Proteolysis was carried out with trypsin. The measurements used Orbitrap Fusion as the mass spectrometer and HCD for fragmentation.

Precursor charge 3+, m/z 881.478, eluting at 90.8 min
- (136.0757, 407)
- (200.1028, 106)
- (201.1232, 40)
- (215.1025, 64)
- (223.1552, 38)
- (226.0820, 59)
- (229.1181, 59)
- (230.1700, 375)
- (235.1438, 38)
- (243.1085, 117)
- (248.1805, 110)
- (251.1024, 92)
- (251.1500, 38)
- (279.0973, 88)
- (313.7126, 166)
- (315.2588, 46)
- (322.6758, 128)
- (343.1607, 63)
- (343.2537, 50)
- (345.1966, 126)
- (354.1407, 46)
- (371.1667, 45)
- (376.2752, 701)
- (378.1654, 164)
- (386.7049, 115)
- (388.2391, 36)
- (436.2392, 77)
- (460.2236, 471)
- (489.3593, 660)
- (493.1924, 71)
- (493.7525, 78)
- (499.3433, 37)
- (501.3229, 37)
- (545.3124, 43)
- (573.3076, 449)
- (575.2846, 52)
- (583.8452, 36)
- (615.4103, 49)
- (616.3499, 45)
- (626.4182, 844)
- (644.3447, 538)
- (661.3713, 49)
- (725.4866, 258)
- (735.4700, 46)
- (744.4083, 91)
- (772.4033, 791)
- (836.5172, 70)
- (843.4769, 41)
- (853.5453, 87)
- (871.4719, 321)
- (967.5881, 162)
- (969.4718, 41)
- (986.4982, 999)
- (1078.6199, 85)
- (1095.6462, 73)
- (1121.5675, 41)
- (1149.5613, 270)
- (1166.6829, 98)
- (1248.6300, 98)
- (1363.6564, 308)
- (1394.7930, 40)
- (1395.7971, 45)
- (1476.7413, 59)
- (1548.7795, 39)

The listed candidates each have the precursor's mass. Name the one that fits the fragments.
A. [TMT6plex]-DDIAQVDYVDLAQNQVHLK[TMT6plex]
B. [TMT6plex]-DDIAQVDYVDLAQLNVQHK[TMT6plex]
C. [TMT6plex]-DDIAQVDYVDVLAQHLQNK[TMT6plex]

Answer: A

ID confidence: 99%
Fragment matches: 136.0757: imm(Y); 200.1028: internal-AQ; 201.1232: internal-DI-CO; 215.1025: internal-VD; 223.1552: internal-HL-CO; 229.1181: internal-DI; 230.1700: cleaved tag; 243.1085: internal-QN; 251.1024: internal-DY-CO; 251.1500: internal-HL; 279.0973: internal-DY; 313.7126: y3++; 343.1607: internal-QVD; 345.1966: b1; 371.1667: internal-QNQ; 376.2752: y1; 378.1654: internal-VDY; 460.2236: b2; 489.3593: y2; 493.1924: internal-DYVD; 545.3124: a3; 573.3076: b3; 583.8452: y8++; 616.3499: a4; 626.4182: y3; 644.3447: b4; 725.4866: y4; 744.4083: a5; 772.4033: b5; 836.5172: y5-NH3; 843.4769: a6; 853.5453: y5; 871.4719: b6; 967.5881: y6; 969.4718: b7-NH3; 986.4982: b7; 1078.6199: y7-NH3; 1095.6462: y7; 1121.5675: a8; 1149.5613: b8; 1166.6829: y8; 1248.6300: b9; 1363.6564: b10; 1394.7930: y10; 1395.7971: y10 13C; 1476.7413: b11